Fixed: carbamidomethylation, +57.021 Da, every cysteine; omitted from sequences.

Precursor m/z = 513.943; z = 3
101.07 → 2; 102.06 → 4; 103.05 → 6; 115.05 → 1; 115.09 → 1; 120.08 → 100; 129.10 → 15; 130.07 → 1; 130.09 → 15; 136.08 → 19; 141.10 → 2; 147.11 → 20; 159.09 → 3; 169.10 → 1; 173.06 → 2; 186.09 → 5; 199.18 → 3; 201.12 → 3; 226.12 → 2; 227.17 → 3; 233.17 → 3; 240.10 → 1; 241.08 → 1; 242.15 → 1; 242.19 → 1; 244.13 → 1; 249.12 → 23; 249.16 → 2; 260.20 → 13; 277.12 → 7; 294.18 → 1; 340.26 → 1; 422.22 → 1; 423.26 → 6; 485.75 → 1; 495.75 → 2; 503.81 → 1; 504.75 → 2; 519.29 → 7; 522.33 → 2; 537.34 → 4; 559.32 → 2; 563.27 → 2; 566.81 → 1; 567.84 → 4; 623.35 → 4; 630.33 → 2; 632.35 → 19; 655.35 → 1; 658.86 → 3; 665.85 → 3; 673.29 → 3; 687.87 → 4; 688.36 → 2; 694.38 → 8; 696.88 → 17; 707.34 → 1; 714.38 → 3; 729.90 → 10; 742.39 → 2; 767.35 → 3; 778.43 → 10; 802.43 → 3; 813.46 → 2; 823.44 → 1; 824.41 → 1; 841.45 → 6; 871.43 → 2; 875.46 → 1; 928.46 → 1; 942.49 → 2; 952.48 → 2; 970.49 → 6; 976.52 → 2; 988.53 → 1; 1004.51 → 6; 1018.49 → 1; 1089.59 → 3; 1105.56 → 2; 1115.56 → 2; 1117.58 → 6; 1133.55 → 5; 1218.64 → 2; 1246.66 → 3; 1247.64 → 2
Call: FEEQQRSLVYLK - almost certain, 99%
Mods: none
Elemental formula: C70H110N18O21
Monoisotopic mass: 1538.8093 Da
Backbone bonds with an ion: 8 of 11
From protein: Serum paraoxonase/lactonase 3 (PON3, Q15166)
Location: 145-156
Species: Homo sapiens
Precursor neutral mass: 1538.807 Da
Annotation:
101.07	Q immonium
102.06	E immonium
120.08	F immonium
129.10	y1-H2O
130.09	y1-NH3
136.08	Y immonium
147.11	y1
201.12	int(SL)
242.19	y2-H2O
249.12	a2
260.20	y2
277.12	b2
423.26	y3
503.81	y8++
522.33	y4
559.32	y9-NH3++
567.84	y9++
623.35	y10-H2O++
632.35	y10++
687.87	y11-H2O++
696.88	y11++
1018.49	b8

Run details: Taxon: Homo sapiens. Sample details: method: Q Exactive, LC-MS/MS. The digestion used trypsin. Fragmentation method: HCD.